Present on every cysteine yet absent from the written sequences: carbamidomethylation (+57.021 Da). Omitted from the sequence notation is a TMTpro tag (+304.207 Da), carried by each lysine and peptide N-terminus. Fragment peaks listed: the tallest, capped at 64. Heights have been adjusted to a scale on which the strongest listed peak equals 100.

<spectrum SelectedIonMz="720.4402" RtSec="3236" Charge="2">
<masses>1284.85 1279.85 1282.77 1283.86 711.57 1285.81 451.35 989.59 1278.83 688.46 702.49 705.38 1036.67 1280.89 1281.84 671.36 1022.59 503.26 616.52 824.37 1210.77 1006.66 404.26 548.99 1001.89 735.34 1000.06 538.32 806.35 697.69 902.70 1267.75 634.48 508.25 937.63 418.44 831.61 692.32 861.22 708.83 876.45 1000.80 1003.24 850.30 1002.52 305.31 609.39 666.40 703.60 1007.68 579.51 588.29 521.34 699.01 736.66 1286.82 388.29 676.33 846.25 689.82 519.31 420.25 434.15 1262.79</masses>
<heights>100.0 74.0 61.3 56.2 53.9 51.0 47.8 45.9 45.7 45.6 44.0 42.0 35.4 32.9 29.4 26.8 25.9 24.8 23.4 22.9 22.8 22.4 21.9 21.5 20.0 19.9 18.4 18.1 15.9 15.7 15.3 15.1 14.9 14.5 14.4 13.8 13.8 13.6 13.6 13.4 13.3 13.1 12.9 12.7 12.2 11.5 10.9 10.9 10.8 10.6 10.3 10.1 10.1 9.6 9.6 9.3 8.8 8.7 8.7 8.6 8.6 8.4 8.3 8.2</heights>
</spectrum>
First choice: ESINLQK
How sure: possible, 45%
Other candidates: ESLNIAGK - unlikely, 35%; ITADGNLK - unlikely, 10%
Different peptides fit this precursor.
Assignments under the best match:
* 451.35 = y1
* 579.51 = y2
* 692.32 = y3
* 806.35 = y4
* 1006.66 = y6
* 434.15 = b1
* 521.34 = b2
* 634.48 = b3
* 989.59 = b6
* 503.26 = b2-H2O
* 616.52 = b3-H2O
* 711.57 = precursor-H2O²⁺
* 1007.68 = y6+i

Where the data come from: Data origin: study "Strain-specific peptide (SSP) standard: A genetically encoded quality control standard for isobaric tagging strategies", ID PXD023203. The origin of the sample is Mus musculus. Recorded for this sample: material: liver; mixed channels: liver from 8 mouse strains (129S1/SvImJ, A/J, C57BL/6J, CAST/EiJ, NOD/ShiLtJ, NZO/HlLtJ, PWK/PhJ, WSB/EiJ). Proteolytic enzyme: trypsin. Acquisition details: instrument Orbitrap Eclipse, fragmentation CID. Fragment m/z values are accurate only to about 0.5.